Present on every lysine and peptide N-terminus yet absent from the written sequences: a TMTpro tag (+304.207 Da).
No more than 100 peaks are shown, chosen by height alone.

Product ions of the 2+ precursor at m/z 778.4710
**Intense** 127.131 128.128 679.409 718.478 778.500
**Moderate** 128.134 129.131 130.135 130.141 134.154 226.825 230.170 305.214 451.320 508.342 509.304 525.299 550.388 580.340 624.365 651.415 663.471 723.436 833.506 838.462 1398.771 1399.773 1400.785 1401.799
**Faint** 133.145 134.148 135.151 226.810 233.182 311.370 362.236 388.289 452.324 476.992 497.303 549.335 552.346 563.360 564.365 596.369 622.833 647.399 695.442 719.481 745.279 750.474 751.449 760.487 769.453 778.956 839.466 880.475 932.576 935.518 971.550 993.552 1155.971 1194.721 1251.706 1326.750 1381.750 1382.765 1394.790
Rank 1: GYVVDPLGK (0.99)
Molecular formula: C60[13C]14H120N12[15N]4O19; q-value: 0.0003; Precursor neutral mass: 1554.927 Da; Order taken from the database: none
Labelled peaks: 451.320 is y(1) | 508.342 is y(2) | 718.478 is y(4) | 833.506 is y(5) | 932.576 is y(6) | 362.236 is b(1) | 525.299 is b(2) | 624.365 is b(3) | 723.436 is b(4) | 838.462 is b(5) | 935.518 is b(6) | 497.303 is a(2) | 596.369 is a(3) | 695.442 is a(4) | 305.214 is whole tag | 127.131 is tag reporter | 128.128 is tag reporter | 128.134 is tag reporter | 129.131 is tag reporter | 130.135 is tag reporter | 130.141 is tag reporter | 133.145 is tag reporter | 134.148 is tag reporter | 134.154 is tag reporter | 135.151 is tag reporter | 452.324 is y(1) isotope | 719.481 is y(4) isotope | 839.466 is b(5) isotope

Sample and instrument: Proteolysis was carried out with trypsin. The mass spectrometer used for acquisition was Orbitrap Fusion Lumos.